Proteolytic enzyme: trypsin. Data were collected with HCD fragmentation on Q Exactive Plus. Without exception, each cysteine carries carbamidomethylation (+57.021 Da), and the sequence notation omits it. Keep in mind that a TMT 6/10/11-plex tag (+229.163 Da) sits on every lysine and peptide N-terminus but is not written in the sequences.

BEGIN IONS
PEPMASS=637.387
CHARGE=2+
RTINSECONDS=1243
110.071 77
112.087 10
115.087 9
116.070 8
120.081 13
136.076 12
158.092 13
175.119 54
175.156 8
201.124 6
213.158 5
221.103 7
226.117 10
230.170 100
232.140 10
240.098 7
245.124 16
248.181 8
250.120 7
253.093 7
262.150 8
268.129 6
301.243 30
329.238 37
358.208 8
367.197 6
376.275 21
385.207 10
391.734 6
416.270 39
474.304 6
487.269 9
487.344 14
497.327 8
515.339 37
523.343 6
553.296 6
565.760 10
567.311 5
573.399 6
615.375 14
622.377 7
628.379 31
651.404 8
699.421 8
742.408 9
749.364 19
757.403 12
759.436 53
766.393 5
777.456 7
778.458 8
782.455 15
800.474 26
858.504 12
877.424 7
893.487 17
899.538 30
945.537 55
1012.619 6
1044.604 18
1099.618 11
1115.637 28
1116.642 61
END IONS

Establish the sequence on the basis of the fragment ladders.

Taking the precursor at m/z 637.387 with its charge of 2+, we get a neutral mass of 1272.759 Da.

The y ladder begins at 19.018 (water plus a proton) and is read from the C-terminus:
y1 175.119: +156.101 = R
y2 262.150: +87.031 = S
y4 474.304: +212.154 = perhaps L/I + V (order unknown)
y? 759.436: +285.132 = perhaps E + R, or V + W (order unknown)
y? 858.504: +99.068 = V
y? 945.537: +87.033 = S
From the final y ion to the full peptide (MH+): 328.23 = V with the terminal +229.16

b series from the N-terminal end, starting value H+ (1.007):
b1 329.238: +328.231 = V with the terminal +229.16
b2 416.270: +87.032 = S
b3 515.339: +99.069 = V
b5 699.421: +184.082 = perhaps P + S (order unknown)
b6 800.474: +101.053 = T
b7 899.538: +99.064 = V
b8 1012.619: +113.081 = L/I
Last b -> MH+ - H2O (whole peptide): 243.14 = perhaps R + S (order unknown)

Partial sequence: VSV{184.082}TVLSR. L is written for L/I.

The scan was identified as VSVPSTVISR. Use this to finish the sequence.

The gap of 184.082 is PS, calculated 184.085.
Calculated mass 1272.760 Da; observed 1272.759 Da.

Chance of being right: 99%
Peak identities:
mz,ion
175.119,y1 +R
262.150,y2 +S
474.304,y4 +VI
759.436,y7 +PST
858.504,y8 +V
945.537,y9 +S
329.238,b1 +V
416.270,b2 +S
515.339,b3 +V
699.421,b5 +PS
800.474,b6 +T
899.538,b7 +V
1012.619,b8 +I
158.092,y1-NH3
245.124,y2-NH3
358.208,y3-NH3
742.408,y7-NH3
497.327,b3-H2O
782.455,b6-H2O
301.243,a1
487.344,a3
628.379,parent-H2O 2+
201.124,int. TV
213.158,int. VI
385.207,int. VPST
112.087,Imm-R-NH3
230.170,cleaved tag